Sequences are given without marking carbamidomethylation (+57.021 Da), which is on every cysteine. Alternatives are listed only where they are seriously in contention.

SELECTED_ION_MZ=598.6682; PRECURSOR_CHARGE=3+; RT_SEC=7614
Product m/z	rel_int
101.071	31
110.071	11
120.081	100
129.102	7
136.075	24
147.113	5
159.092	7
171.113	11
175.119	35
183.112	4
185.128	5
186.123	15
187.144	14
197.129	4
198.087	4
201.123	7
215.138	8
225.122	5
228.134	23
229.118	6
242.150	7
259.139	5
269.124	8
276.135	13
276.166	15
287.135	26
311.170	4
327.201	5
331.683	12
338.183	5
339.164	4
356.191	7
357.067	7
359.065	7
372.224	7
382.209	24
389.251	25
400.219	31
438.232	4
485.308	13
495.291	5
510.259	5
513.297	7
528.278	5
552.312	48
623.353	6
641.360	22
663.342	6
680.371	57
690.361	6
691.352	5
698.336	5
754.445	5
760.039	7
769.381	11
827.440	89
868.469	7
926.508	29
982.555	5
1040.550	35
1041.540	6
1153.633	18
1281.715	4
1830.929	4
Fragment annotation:
y1 +R	175.119
y2 +T	276.166
y3 +L	389.251
y4 +Y	552.312
y5 +Q	680.371
y6 +F	827.440
y7 +V	926.508
y8 +N	1040.550
y9 +L	1153.633
b2 +IG	171.113
b3 +G	228.134
b5 +TA	400.219
b6 +I	513.297
b7 +Q	641.360
b8 +L	754.445
y2-NH3	259.139
y3-NH3	372.224
y3-H2O++	186.123
y5-NH3	663.342
y5-H2O++	331.683
b4-H2O	311.170
b5-H2O	382.209
b6-H2O	495.291
b7-H2O	623.353
a6	485.308
int AI	185.128
int LT-CO	187.144
int LT-H2O	197.129
int LT	215.138
int IQ	242.150
int FQ	276.135
int GGTA	287.135
int LNV	327.201
int QLN	356.191
imm(Q)	101.071
imm(F)	120.081
imm(Y)	136.075
Putative peptide: IGGTAIQLNVFQYLTR [confident]
Formula: C82H132N22O23; Theoretical neutral mass: 1792.9836 Da; Backbone bonds with an ion: 13 of 15; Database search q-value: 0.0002

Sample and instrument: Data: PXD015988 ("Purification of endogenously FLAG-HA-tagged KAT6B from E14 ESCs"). The sample is from Mus musculus. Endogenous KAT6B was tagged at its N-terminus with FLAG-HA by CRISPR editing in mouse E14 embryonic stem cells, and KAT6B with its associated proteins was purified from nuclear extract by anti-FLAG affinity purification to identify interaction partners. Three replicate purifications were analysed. Sample details: strain: E14 embryonic stem cells; material: nuclear extract; genotype: endogenous N-terminal FLAG-HA-tagged Kat6b; treatment: FLAG affinity purification, bait KAT6B; extract: anti-FLAG pull-down eluate, in-gel trypsin digest. Digested with trypsin. Instrument: Orbitrap Fusion Lumos, HCD.